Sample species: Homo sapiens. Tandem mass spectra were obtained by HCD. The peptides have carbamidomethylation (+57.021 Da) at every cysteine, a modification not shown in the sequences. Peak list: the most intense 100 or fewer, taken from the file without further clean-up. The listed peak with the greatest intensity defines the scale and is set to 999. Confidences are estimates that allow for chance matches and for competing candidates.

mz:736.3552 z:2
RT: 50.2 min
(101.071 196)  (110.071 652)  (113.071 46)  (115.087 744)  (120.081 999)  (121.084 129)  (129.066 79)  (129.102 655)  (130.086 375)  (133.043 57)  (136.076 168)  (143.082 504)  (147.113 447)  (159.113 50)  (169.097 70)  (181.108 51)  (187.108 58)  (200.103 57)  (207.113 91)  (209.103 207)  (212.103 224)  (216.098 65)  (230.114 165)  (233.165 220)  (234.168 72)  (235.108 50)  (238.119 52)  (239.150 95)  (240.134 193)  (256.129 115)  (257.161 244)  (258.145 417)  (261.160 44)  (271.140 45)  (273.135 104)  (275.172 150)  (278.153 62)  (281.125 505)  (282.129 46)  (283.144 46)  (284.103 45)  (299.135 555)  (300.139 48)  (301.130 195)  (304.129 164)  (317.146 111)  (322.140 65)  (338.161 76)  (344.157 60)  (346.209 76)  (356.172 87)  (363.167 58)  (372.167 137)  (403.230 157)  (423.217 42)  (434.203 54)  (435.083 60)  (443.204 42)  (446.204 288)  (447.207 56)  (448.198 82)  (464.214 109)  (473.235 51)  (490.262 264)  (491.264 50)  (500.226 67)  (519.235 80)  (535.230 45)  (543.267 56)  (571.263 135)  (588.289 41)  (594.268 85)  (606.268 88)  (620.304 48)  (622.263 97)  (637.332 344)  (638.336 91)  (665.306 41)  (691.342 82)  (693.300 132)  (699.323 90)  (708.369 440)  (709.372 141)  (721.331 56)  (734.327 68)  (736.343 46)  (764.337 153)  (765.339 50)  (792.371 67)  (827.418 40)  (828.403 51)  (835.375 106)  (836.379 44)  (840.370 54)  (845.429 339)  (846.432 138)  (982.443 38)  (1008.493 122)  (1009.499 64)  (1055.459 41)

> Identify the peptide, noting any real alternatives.
[Carbamyl]-VSSFYHAFSGAQK (99%)

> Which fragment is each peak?
101.07 [immonium Q] | 110.07 [immonium H] | 115.09 [a1] | 120.08 [immonium F] | 121.08 [immonium F isotope] | 129.07 [internal GA] | 129.10 [y1-H2O] | 130.09 [y1-NH3] | 136.08 [immonium Y] | 143.08 [b1] | 147.11 [y1] | 181.11 [internal HA-CO] | 200.10 [internal AQ] | 207.11 [internal SF-CO] | 209.10 [internal HA] | 212.10 [b2-H2O] | 216.10 [internal SGA] | 230.11 [b2] | 235.11 [internal SF] | 257.16 [y2-H2O] | 258.15 [y2-NH3] | 273.14 [internal YH-CO] | 275.17 [y2] | 299.14 [b3-H2O] | 300.14 [b3-H2O isotope] | 301.13 [internal YH] | 304.13 [internal SSF-H2O] | 317.15 [b3] | 322.14 [internal SSF] | 344.16 [internal SGAQ] | 346.21 [y3] | 356.17 [internal HAF] | 363.17 [internal AFSG] | 372.17 [internal YHA] | 403.23 [y4] | 423.22 [y8^2] | 443.20 [internal HAFS] | 446.20 [b4-H2O] | 447.21 [b4-H2O isotope] | 448.20 [internal FYH] | 464.21 [b4] | 473.24 [y5-NH3] | 490.26 [y5] | 491.26 [y5 isotope] | 519.24 [internal FYHA] | 535.23 [internal SFYH] | 620.30 [y6-NH3] | 637.33 [y6] | 638.34 [y6 isotope] | 691.34 [y7-NH3] | 708.37 [y7] | 709.37 [y7 isotope] | 736.34 [a6] | 764.34 [b6] | 765.34 [b6 isotope] | 827.42 [y8-H2O] | 828.40 [y8-NH3] | 835.38 [b7] | 836.38 [b7 isotope] | 845.43 [y8] | 846.43 [y8 isotope] | 982.44 [b8] | 1008.49 [y9] | 1009.50 [y9 isotope]